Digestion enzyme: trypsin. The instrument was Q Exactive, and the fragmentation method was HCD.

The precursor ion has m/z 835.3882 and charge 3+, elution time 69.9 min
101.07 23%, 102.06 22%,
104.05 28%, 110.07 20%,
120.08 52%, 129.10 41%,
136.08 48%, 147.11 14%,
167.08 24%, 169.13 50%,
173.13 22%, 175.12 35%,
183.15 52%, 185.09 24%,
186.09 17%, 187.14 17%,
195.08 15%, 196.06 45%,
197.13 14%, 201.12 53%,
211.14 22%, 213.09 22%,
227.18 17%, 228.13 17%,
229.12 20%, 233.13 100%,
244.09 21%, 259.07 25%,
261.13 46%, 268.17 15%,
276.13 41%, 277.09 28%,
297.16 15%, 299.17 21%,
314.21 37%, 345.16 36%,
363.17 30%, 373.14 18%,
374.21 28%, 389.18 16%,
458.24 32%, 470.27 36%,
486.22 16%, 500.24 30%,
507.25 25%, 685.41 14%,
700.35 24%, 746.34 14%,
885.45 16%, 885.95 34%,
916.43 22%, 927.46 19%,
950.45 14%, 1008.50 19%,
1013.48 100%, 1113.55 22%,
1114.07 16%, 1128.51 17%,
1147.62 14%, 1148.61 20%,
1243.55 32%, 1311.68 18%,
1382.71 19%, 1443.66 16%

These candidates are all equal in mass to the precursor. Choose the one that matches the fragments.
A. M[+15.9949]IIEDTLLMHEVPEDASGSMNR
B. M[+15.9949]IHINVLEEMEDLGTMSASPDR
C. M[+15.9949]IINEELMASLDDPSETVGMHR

Answer: C

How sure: 99%
Identified fragments:
- 102.06: immonium E
- 104.05: immonium M
- 110.07: immonium H
- 175.12: y1
- 197.13: b2-64
- 233.13: a2
- 261.13: b2
- 373.14: internal NEE
- 374.21: b3
- 486.22: internal INEE
- 500.24: y4
- 507.25: y9^2+
- 700.35: y6
- 746.34: b6
- 916.43: y8
- 1013.48: y9
- 1128.51: y10
- 1243.55: y11
- 1443.66: y13